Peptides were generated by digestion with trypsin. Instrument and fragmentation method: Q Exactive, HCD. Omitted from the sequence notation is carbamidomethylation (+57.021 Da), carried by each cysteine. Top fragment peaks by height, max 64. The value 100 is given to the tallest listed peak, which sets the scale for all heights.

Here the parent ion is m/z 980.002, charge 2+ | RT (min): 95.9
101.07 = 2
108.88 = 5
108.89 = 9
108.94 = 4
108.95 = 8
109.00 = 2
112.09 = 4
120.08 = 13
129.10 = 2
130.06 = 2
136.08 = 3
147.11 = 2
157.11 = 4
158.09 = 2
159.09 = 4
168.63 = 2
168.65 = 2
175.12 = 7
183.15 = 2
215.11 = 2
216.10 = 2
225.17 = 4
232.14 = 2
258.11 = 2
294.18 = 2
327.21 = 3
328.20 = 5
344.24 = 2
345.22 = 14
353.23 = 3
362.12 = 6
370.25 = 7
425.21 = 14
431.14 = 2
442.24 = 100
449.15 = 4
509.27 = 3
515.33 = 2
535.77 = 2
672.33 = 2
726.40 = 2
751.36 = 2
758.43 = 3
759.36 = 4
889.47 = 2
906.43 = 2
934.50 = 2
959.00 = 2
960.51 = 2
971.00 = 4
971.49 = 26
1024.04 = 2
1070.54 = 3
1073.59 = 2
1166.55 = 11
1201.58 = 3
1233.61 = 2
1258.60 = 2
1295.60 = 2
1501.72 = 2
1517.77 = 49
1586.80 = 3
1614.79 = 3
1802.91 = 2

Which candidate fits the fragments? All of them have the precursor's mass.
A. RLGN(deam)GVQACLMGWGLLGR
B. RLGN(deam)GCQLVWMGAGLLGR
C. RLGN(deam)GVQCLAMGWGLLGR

Option C: RLGN(deam)GVQCLAMGWGLLGR. Matches among the b and y ions: 19 for A, 12 for B and 21 for C.

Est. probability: 99%
Ion assignments: 101.07 Q immonium, 112.09 R-NH3 immonium, 157.11 y1-H2O, 158.09 y1-NH3, 159.09 W immonium, 175.12 y1, 215.11 y2-NH3, 232.14 y2, 327.21 b3, 328.20 y3-NH3, 345.22 y3, 425.21 b4-NH3, 442.24 b4, 515.33 y5, 535.77 b10(2+), 726.40 b7, 751.36 b14(2+), 758.43 y7, 889.47 y8, 960.51 y9, 971.00 precursor-H2O(2+), 971.49 precursor-NH3(2+), 1070.54 b10, 1073.59 y10, 1201.58 b11, 1233.61 y11, 1258.60 b12, 1501.72 b14, 1517.77 y14, 1586.80 a15, 1614.79 b15, 1802.91 y17